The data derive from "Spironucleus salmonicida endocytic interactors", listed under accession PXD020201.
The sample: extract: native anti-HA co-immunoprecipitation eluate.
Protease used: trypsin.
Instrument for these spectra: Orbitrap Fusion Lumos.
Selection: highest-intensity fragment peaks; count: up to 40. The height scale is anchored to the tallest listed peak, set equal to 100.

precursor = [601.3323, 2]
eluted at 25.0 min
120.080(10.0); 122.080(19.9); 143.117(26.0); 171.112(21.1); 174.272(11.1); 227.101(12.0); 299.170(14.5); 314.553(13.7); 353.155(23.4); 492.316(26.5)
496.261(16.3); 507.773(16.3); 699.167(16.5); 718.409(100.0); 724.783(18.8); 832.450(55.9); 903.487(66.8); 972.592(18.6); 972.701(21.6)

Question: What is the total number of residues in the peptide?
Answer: 11 amino acid residues.

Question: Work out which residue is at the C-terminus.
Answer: Lysine, i.e. K.

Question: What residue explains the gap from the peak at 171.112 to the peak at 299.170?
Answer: Subtraction gives 128.058, which matches the residue mass of glutamine (Q) (128.059).

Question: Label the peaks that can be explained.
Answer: 492.316 -> y4, 718.409 -> y6, 832.450 -> y7, 903.487 -> y8, 171.112 -> b2, 299.170 -> b3, 143.117 -> a2, 227.101 -> int. PE, 120.080 -> immonium F

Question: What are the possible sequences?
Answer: GLQANPEFVVK 99%

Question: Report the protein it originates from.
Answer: Dynein heavy chain (SS50377_18281, V6LE55), residues 1894 to 1904.

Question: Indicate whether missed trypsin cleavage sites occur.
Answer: Zero.

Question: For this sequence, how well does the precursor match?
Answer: The calculated m/z comes out at 601.3324, for an error of -0.2 ppm.

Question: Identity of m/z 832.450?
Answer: That peak, m/z 832.450, is y7: the last 7 residues (NPEFVVK), charge 1+.